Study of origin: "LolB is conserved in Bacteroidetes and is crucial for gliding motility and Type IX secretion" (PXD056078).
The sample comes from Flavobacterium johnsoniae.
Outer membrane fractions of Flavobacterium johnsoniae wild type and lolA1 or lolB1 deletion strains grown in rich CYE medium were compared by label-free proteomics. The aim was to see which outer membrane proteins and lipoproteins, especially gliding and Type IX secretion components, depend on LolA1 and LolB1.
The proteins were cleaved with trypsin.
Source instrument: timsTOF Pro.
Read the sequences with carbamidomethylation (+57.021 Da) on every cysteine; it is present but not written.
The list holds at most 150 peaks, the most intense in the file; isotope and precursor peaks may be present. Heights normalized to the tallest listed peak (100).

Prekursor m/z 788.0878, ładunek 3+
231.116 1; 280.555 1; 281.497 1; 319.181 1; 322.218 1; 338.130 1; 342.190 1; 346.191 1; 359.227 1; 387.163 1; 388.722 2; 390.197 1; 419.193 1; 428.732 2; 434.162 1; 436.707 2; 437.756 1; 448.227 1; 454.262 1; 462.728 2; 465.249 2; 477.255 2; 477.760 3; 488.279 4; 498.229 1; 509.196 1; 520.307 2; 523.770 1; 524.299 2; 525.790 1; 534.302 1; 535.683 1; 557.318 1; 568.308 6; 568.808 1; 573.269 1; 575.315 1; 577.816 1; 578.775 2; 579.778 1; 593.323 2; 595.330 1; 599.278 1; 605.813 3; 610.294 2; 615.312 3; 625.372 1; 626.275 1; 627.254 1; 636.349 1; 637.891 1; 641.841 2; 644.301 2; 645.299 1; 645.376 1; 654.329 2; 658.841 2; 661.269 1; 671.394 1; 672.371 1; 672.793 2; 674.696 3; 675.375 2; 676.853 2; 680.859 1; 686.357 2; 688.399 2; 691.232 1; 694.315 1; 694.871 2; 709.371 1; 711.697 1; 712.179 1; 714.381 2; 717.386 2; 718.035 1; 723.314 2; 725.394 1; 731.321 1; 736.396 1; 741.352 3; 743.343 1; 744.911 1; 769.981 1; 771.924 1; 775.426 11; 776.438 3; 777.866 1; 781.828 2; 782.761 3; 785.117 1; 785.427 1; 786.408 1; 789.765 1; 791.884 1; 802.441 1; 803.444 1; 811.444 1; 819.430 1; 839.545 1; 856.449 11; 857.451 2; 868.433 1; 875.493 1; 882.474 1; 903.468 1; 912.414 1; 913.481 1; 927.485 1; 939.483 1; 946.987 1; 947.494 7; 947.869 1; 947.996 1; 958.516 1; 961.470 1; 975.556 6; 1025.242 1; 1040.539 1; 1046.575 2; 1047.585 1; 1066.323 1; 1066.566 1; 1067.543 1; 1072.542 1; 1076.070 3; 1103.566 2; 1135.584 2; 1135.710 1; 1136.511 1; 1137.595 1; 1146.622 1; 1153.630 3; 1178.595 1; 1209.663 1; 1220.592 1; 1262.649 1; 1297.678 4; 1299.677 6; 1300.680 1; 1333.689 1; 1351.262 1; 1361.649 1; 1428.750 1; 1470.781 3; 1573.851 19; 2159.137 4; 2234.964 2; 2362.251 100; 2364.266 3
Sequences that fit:
  IVEKSNNAPISYATVSLKENGK [0.99]
Molecular formula: C103H172N28O35 | Precursor mass error: -5.3 ppm | Cleavages seen: 14 of 21 | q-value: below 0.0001 | Protein: Outer membrane receptor for ferrienterochelin and colicins (SAMN05444388_103236, A0A1M5KW87) | Residues: 29-50 | Taxon: Flavobacterium johnsoniae | Neutral mass: 2361.242 Da | Order not fixed by the main ion series: I1-K4, I10-S11, E19-N20, G21-K22
Fragment matches: 575.315 y5, 688.399 y6, 775.426 y7, 437.756 y8++, 975.556 y9, 488.279 y9++, 1046.575 y10, 1209.663 y11, 903.468 y17++, 946.987 y18++, 785.427 b7, 856.449 b8, 428.732 b8++, 477.255 b9++, 1153.630 b11, 658.841 b12++, 958.516 b18++, 2159.137 b20, 744.911 y14-H2O++, 1066.566 y20-H2O++, 568.308 b11-H2O++, 1299.677 b12-NH3, 1470.781 b14-H2O, 2362.251 prec, 387.163 int(SNNA), 568.808 b11-H2O++ isotope, 857.451 b8 isotope, 1047.585 y10 isotope, 1300.680 b12-NH3 isotope